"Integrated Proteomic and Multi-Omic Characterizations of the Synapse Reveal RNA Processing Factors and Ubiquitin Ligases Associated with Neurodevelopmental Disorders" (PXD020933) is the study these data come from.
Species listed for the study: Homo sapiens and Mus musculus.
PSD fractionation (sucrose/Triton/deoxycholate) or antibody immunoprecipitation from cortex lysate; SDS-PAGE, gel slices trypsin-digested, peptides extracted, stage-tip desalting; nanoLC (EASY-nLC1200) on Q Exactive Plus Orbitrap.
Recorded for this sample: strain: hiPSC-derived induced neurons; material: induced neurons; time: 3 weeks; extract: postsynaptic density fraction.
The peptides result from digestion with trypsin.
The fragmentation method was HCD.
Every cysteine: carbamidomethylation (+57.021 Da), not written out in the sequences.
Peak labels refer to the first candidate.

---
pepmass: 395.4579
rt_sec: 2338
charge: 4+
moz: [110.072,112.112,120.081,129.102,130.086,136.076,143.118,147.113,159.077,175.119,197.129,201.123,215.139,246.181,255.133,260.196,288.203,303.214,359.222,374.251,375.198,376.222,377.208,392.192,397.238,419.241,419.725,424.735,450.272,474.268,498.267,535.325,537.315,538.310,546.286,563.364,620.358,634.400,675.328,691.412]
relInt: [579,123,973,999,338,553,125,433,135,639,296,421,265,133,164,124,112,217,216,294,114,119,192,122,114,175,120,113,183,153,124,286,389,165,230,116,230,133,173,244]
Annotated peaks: {"y1": 175.119, "y2": 303.214, "y3": 374.251, "y4": 537.315, "b2": 255.133, "b3": 392.192, "a1": 112.112, "H immonium": 110.072, "F immonium": 120.081, "Y immonium": 136.076}
Best match: (+26)-LDHKFDLM(ox)YAKR [85%]
Precursor mass error: +0.0 ppm | Intensity explained: 38% | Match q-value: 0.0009 | Precursor neutral mass: 1577.802 Da